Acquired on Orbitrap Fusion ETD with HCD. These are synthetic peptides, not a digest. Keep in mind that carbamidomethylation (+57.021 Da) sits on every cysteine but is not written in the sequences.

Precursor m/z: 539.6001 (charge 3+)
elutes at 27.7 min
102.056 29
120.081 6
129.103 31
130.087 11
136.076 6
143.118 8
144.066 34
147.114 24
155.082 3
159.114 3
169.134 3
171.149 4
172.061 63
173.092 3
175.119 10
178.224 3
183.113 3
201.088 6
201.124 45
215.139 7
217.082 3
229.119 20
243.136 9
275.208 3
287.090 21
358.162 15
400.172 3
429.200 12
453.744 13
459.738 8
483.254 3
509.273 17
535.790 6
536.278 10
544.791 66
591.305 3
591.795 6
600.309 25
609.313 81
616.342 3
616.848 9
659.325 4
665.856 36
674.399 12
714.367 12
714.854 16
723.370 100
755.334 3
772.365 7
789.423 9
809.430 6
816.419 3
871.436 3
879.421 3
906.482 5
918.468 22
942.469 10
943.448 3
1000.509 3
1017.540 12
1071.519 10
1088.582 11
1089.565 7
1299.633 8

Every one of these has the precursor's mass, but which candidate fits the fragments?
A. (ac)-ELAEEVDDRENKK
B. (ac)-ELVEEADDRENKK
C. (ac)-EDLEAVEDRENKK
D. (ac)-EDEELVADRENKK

Final answer: C, (ac)-EDLEAVEDRENKK. Matches (b and y ions) = 6 for A, 6 for B, 16 for C and 8 for D.

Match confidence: probable
Fragment assignments: 102.056 = E immonium, 129.103 = y1-H2O, 130.087 = y1-NH3, 144.066 = a1, 147.114 = y1, 172.061 = b1, 173.092 = internal EA-CO, 201.088 = internal EA, 201.124 = internal DL-CO, 215.139 = internal LE-CO, 229.119 = internal DL, 243.136 = internal LE, 275.208 = y2, 287.090 = b2, 358.162 = internal DLE, 400.172 = b3, 429.200 = internal DLEA, 459.738 = y7 2+, 509.273 = y8 2+, 535.790 = y9-H2O 2+, 536.278 = y9-NH3 2+, 544.791 = y9 2+, 600.309 = y10-H2O 2+, 609.313 = y10 2+, 665.856 = y11 2+, 674.399 = y5, 714.367 = y12-H2O 2+, 714.854 = y12-NH3 2+, 723.370 = y12 2+, 789.423 = y6, 918.468 = y7, 1000.509 = y8-NH3, 1017.540 = y8, 1088.582 = y9